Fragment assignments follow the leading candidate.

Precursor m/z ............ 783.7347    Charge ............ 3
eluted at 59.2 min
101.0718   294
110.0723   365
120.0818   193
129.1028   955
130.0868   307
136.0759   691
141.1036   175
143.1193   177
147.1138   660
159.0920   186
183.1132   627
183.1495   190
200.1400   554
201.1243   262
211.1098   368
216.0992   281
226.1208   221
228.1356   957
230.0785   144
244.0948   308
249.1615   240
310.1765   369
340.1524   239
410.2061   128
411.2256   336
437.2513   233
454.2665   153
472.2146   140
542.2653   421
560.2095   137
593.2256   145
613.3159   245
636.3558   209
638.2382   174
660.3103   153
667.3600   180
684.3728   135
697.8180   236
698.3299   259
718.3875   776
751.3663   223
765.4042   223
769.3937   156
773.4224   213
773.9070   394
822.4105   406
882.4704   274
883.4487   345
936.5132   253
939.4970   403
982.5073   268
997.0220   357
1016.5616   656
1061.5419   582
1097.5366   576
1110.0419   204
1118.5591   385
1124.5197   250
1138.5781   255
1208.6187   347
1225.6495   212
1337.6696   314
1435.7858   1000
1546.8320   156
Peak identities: y12 1435.7858; b2 228.1356; y1-H2O 129.1028; y12^2 718.3875; imm Y 136.0759; y1 147.1138; int SL-H2O 183.1132; y18^2 1061.5419; y9 1097.5366; a2 200.1400; y4 542.2653; y16^2 939.4970; y13-NH3^2 773.9070; y19^2 1118.5591; y2 310.1765; b2-NH3 211.1098; y17^2 997.0220; y10-NH3 1208.6187; y7 883.4487; y3 411.2256; int NE 244.0948; y1-NH3 130.0868; imm Q 101.0718; int NE-CO 216.0992; y15^2 882.4704; y8 982.5073; int SL 201.1243; y10^2 613.3159; b3-NH3 340.1524; int QP 226.1208; y13-H2O^2 773.4224; y19-NH3^2 1110.0419; y6 769.3937; int PLKD 454.2665; int DN 230.0785
Possible sequences:
- LNEDNSLQPLKDVNNIMTYK (0.99)
Precursor mass error: +6.0 ppm
Matched intensity: 69%
Backbone bonds with an ion: 15 of 19
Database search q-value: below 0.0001
Protein's organism: Saccharomyces cerevisiae
Residues whose order the peaks leave open: S6-Q8, P9-L10, N15-I16

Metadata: Origin (species): Saccharomyces cerevisiae. The sample: material: mitochondria; genotype: fmp40 deletion; method: Orbitrap Exploris 480, DDA positive mode. Digestion: trypsin. Fragmented by HCD.